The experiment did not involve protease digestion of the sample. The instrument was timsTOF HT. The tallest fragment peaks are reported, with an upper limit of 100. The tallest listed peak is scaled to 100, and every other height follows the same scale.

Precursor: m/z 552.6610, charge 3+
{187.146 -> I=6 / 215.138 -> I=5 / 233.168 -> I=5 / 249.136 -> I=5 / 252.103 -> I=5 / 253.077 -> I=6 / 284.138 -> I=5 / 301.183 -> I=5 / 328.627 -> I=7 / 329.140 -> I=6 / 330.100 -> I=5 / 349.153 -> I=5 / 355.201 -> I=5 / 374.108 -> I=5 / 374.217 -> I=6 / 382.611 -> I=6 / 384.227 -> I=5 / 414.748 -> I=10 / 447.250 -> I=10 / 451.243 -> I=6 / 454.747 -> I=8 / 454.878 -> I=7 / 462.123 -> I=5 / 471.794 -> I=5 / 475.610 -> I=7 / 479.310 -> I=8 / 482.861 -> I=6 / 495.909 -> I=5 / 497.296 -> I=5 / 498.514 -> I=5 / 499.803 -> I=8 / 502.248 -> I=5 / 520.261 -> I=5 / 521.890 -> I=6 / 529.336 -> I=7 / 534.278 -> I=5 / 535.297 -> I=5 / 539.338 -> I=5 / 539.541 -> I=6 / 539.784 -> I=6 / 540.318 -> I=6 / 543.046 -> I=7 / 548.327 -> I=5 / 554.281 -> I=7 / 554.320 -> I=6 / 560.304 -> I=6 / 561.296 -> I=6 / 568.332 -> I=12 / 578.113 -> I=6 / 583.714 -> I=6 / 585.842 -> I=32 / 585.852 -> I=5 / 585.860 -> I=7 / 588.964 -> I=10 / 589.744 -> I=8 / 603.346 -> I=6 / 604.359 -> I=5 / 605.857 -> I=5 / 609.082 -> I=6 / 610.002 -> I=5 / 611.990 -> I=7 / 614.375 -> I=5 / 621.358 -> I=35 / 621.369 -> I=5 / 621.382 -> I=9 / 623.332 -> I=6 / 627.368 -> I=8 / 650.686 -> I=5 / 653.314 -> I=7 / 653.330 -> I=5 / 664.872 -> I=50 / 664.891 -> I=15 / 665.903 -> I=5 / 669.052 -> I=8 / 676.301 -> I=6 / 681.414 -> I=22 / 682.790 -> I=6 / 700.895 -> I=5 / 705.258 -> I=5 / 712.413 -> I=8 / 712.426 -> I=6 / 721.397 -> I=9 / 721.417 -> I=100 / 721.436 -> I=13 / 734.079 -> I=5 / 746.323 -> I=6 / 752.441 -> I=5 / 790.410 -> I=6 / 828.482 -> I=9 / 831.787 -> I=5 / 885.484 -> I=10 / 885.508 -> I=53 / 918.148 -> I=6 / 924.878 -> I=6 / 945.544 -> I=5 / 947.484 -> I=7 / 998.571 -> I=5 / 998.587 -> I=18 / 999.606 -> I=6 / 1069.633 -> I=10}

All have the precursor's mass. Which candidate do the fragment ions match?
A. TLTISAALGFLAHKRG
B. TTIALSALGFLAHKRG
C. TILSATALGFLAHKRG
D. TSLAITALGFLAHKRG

TILSATALGFLAHKRG, labeled C. A count of matched b and y ions gives 11 for A, 9 for B, 14 for C and 10 for D.

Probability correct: 99%
Assigned peaks: 187.146: a2; 215.138: b2; 414.748: y7++; 497.296: y4; 499.803: y9++; 568.332: y5; 585.842: y11++; 621.358: y12++; 664.872: y13++; 681.414: y6; 712.413: y14-H2O++; 721.417: y14++; 828.482: b9; 885.508: y8; 998.587: y9; 1069.633: y10